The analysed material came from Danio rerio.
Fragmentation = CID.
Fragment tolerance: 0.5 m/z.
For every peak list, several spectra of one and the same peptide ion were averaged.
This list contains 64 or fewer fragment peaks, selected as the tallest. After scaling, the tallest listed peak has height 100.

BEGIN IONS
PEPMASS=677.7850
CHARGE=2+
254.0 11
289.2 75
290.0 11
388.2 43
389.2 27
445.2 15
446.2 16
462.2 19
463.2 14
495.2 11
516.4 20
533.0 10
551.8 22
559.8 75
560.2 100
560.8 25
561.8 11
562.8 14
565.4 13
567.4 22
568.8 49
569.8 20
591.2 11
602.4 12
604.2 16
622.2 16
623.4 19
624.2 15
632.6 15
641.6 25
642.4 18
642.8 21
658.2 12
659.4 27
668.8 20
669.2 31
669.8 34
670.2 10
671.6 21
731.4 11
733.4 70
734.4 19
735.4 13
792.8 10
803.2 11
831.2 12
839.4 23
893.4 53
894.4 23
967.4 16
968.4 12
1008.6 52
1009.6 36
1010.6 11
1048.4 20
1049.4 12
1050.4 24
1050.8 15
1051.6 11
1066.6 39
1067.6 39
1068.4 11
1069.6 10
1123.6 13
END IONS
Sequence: AFQDC[Carbamidomethyl]GC[Carbamidomethyl]QVGGR (prob. 99%)
Modified residues: carbamidomethylation on C5 and carbamidomethylation on C7
Chemical formula: C53H83N19O19S2
Calculated mass: 1353.5554 Da
Matched intensity: 44%
Fragment matches:
mz,ion
289.2,y3
388.2,y4
516.4,y5
733.4,y7
893.4,y8
1008.6,y9
568.8,y10++
462.2,b4
622.2,b5
839.4,b7
967.4,b8
1066.6,b9
1123.6,b10
445.2,b4-NH3
604.2,b5-H2O
1048.4,b9-H2O
669.2,precursor-H2O++
734.4,y7 isotope
894.4,y8 isotope
968.4,b8 isotope
1009.6,y9 isotope